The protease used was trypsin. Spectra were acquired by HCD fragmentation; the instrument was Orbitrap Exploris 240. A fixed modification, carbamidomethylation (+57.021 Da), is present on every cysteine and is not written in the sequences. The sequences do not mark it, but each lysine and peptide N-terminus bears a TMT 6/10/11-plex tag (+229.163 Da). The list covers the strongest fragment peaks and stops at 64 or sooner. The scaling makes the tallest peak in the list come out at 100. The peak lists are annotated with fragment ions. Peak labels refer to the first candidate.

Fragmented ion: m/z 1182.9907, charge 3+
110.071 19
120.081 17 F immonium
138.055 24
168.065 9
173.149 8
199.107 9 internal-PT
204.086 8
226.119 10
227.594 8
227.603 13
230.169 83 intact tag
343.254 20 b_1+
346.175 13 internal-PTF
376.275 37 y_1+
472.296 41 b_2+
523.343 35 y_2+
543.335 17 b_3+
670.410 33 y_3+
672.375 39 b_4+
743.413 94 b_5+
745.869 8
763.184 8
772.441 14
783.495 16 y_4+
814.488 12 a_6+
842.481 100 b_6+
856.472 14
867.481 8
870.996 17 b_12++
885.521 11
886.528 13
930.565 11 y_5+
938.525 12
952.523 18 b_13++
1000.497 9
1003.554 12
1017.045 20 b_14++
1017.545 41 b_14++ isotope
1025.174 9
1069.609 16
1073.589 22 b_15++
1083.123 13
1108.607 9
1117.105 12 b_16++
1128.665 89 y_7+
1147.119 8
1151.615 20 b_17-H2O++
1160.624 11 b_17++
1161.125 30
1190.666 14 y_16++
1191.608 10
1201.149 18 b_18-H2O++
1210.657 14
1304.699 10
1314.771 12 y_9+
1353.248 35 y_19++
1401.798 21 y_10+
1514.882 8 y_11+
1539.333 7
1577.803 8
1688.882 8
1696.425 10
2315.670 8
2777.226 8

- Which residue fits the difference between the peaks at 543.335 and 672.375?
  The step is 129.040; glutamate (E) has residue mass 129.043 and matches it.

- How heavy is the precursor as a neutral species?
  3545.950 Da; that is (m/z − 1.00728) times 3.

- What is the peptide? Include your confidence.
  LEAEAVPEVSEKYEISSVPTFLFFK
Confidence: firm, 99%

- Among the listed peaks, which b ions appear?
  b1, b2, b3, b4, b5, b6, b12, b13, b14, b15, b16 and b17.

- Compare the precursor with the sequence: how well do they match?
  The deviation from the calculated m/z of 1182.9912 is -0.4 ppm.

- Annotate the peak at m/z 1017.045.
  The ion at m/z 1017.045 is b_14++, corresponding to the first 14 residues (LEAEAVPEVSEKYE), charge 2+.